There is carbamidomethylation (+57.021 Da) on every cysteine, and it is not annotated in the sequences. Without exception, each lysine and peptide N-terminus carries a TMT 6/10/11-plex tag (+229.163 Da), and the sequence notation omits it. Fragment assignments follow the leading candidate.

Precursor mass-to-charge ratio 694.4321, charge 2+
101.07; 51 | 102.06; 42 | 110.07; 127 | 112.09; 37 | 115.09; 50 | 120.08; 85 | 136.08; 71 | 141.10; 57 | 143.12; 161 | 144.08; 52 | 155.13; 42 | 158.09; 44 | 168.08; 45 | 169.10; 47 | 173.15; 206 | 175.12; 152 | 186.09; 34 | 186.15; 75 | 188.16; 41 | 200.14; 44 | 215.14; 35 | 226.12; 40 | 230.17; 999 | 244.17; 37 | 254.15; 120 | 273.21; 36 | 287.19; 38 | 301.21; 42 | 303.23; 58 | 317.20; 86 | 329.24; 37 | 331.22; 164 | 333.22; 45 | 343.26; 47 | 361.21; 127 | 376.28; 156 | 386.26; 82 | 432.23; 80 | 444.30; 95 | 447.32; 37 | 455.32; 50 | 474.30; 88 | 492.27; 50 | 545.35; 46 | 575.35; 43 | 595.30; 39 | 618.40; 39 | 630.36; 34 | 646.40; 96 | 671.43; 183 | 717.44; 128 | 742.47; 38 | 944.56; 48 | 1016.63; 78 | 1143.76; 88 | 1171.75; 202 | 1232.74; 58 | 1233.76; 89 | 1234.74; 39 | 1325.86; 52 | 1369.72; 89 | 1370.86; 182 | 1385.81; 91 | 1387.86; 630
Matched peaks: {"y4": 671.43, "y5 +A": 742.47, "y7 +TT": 944.56, "b1 +T": 331.22, "b2 +I": 444.30, "b3 +T": 545.35, "b4 +T": 646.40, "b5 +A": 717.44, "b7 +PK": 1171.75, "y1-H2O": 102.06, "a1": 303.23, "a4": 618.40, "a7": 1143.76, "p": 1387.86, "tag ion": 230.17}
Candidate sequences:
- TITTAPKPT | very high
PTMs: only the fixed ones
Elemental formula: C57[13C]8H112N12[15N]2O18
Monoisotopic mass: 1386.8488 Da
Precursor error: +0.6 ppm
Bonds covered: 6 of 8
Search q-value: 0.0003
Neutral mass: 1386.850 Da

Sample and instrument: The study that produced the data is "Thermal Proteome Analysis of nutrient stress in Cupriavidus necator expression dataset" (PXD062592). Sampled organism(s): Cupriavidus necator H16. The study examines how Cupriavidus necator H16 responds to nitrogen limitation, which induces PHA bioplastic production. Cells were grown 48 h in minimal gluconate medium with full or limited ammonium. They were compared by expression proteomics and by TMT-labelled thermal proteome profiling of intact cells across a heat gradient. Conditions of this sample: strain: H16; material: cells. Digested with trypsin. Run on Q Exactive. Where isotope peaks gave a fragment's charge, it was converted to its singly charged m/z.